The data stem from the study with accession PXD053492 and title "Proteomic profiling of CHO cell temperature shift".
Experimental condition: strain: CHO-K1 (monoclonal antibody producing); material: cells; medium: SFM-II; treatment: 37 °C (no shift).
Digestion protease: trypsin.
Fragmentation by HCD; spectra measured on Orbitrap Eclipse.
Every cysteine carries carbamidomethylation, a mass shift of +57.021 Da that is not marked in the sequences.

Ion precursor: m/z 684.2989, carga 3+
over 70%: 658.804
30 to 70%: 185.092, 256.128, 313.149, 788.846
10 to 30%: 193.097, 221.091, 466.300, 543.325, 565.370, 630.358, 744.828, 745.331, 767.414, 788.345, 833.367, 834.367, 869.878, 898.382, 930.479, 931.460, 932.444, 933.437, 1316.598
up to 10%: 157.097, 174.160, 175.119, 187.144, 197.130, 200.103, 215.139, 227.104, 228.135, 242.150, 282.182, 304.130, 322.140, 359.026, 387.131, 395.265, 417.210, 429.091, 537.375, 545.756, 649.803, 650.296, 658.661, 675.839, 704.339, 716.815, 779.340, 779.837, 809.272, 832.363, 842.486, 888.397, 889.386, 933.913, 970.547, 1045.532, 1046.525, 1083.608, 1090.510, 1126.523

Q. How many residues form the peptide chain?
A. A total of 19 residues.

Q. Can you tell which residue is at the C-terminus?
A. R = arginine.

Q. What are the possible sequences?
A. [Acetyl]-AAAGYSGDPECYHSPLASR
Reliability: near certain

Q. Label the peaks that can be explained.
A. a2 at 157.097, y1 at 175.119, b2 at 185.092, internal GY-28 at 193.097, internal AAG at 200.103, internal GY at 221.091, internal PE at 227.104, a3 at 228.135, b3 at 256.128, internal PLA at 282.182, b4 at 313.149, internal PEC at 387.131, y5 at 543.325, y9(2+) at 545.756, y6 at 630.358, y11-18(2+) at 649.803, y11-17(2+) at 650.296, y11(2+) at 658.804, y13(2+) at 744.828, y13(2+) isotope at 745.331, y7 at 767.414, y14-18(2+) at 779.340, y14-17(2+) at 779.837, y14(2+) at 788.345, y14(2+) isotope at 788.846, y15(2+) at 869.878, y16-18(2+) at 889.386, y16(2+) at 898.382, y8 at 930.479, y17(2+) at 933.913, y9 at 1090.510, y11 at 1316.598

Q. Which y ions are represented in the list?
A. y1, y5, y6, y7, y8, y9, y11, y13, y14, y15, y16 and y17.